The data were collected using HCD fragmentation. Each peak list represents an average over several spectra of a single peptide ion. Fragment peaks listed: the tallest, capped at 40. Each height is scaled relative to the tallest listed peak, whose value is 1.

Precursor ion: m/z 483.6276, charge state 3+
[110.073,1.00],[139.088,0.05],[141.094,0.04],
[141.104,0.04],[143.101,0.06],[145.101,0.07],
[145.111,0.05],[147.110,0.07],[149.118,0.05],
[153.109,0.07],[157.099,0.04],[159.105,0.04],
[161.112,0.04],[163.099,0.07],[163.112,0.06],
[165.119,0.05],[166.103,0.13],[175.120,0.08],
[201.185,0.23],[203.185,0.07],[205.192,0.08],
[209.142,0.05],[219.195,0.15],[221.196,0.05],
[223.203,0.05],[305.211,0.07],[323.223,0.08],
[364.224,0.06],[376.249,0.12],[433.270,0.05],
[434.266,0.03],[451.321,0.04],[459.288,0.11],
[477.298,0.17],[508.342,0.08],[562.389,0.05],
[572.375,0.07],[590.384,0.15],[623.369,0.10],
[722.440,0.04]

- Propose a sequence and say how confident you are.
  (itraq8)-ATIHVDGK(itraq8), near certain, 99%

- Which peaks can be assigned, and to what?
  110.073 → H immonium
305.211 → whole tag
364.224 → b4 2+
376.249 → b1
451.321 → y1
459.288 → b2-H2O
477.298 → b2
508.342 → y2
562.389 → a3
572.375 → b3-H2O
590.384 → b3
623.369 → y3
722.440 → y4

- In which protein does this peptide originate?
  NADH-quinone oxidoreductase subunit G (nuoG, P33602), residues 2 to 9.

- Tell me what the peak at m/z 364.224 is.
  The peak at m/z 364.224 belongs to b4 2+, i.e. the first 4 residues (ATIH), charge 2+.

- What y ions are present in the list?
  y1, y2, y3 and y4.

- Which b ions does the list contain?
  b1, b2, b3 and b4.